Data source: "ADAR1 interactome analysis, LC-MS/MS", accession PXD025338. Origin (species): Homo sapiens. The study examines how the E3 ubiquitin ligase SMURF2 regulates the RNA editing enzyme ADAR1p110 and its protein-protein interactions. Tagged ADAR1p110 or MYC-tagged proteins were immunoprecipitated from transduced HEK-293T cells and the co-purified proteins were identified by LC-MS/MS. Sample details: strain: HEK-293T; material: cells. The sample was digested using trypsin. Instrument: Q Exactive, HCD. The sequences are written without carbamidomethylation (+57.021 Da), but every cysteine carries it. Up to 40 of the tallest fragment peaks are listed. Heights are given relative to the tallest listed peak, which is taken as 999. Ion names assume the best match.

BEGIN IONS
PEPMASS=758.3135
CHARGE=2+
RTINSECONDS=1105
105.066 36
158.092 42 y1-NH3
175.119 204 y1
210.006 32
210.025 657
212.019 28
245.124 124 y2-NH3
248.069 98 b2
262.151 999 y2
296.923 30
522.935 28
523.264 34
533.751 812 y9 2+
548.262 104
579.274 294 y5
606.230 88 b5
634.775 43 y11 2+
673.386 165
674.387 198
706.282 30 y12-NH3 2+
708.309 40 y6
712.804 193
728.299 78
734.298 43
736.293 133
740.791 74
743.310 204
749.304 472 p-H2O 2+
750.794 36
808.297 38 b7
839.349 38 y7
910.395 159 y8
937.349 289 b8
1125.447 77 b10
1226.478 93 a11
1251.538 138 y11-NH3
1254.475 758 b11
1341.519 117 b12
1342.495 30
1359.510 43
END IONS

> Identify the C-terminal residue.
Arginine, written R.

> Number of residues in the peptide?
13 amino acid residues.

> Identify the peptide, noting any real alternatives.
- SCSDRAMESTESR (99%)